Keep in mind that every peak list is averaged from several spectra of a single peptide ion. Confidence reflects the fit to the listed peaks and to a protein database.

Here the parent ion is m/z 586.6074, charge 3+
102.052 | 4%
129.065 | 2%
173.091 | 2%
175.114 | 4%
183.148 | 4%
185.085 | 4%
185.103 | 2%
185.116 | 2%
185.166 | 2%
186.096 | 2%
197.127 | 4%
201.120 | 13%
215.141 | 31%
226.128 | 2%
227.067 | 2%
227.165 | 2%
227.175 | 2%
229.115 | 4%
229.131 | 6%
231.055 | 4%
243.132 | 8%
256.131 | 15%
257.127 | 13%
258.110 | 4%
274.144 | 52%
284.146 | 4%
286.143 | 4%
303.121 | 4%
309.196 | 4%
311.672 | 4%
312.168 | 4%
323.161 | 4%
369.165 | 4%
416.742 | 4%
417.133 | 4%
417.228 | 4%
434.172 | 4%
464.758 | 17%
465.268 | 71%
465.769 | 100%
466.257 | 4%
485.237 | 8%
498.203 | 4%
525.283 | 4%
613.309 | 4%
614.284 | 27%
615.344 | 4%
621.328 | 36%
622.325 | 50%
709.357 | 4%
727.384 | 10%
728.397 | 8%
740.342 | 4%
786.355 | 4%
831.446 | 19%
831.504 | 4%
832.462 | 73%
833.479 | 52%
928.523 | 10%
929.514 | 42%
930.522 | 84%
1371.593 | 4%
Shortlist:
#1 DLQQEIDDGEVEIPSA [90%]
Modified residues: none
Monoisotopic mass: 1756.8003 Da
Explained intensity: 17%
Bond coverage: 7 of 15
Interpreted peaks: y3 = 274.144, b5 = 614.284, y3-18 = 256.131, a2 = 201.120, b6 = 727.384, b4 = 485.237, b6 isotope = 728.397, y6 = 615.344, b6-18 = 709.357, b12 = 1371.593, b2 = 229.115

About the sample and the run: The sample derives from Zea mays. For these spectra the fragmentation method was CID.